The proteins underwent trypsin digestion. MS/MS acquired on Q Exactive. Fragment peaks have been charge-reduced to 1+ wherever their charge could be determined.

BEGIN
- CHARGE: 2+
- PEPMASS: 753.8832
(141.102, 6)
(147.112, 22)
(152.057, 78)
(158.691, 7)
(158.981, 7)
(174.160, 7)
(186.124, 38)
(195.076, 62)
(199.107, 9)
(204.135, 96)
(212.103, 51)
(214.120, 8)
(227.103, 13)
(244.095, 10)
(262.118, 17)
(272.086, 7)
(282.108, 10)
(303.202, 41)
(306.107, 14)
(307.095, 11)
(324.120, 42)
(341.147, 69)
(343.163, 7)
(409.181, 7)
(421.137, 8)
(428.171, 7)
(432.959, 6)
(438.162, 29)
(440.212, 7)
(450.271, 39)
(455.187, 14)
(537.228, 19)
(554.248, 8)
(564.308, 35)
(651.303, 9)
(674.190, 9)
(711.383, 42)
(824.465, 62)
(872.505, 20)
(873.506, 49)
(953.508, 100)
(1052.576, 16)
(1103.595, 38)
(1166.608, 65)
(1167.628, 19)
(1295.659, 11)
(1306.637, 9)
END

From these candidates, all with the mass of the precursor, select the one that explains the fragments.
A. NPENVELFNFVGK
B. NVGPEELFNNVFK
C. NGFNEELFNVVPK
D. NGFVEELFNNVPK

Option A.

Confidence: near certain
Peak annotations: 953.508: y8, 204.135: y2, 341.147: b3, 1166.608: y10, 195.076: b2-NH3, 824.465: y7, 212.103: b2, 711.383: y6, 324.120: b3-NH3, 303.202: y3, 450.271: y4, 186.124: y2-H2O, 564.308: y5, 438.162: b4-NH3, 147.112: y1, 537.228: b5-NH3, 262.118: int FN, 1052.576: y9, 455.187: b4, 227.103: int PE, 1295.659: y11, 244.095: int EN, 199.107: int PE-CO, 214.120: int NV, 440.212: int PENV, 343.163: int ENV